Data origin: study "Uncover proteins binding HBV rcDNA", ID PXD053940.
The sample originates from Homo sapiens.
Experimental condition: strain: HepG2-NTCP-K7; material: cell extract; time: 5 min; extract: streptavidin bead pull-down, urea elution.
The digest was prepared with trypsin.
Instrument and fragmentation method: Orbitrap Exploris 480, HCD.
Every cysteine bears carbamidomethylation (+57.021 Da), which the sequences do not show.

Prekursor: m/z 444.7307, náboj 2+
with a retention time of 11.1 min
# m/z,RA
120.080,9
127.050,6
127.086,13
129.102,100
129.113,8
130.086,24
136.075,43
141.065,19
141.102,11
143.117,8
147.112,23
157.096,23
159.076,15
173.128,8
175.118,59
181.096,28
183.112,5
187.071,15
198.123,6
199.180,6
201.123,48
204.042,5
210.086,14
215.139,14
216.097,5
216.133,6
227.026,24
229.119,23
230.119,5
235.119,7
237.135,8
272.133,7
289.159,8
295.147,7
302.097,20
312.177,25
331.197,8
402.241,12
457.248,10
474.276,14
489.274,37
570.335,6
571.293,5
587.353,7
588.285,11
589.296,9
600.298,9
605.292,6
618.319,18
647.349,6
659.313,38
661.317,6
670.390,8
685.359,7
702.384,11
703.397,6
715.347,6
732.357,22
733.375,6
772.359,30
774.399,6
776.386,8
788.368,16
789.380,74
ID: VGNESLNR
Confidence: 0.99
Mods: none
Chemical formula: C35H61N13O14
Monoisotopic mass: 887.4461 Da
Error: +0.8 ppm
Matched intensity: 39%
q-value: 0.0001
Protein match: DNA-directed RNA polymerase I subunit RPA49 (POLR1E, Q9GZS1)
Precursor neutral mass: 887.447 Da
Ion assignments:
129.102	a2
129.113	immonium R
157.096	b2
175.118	y1
272.133	y2-NH3
289.159	y2
402.241	y3
489.274	y4
600.298	b6
618.319	y5
715.347	y6-NH3
732.357	y6
772.359	y7-NH3
789.380	y7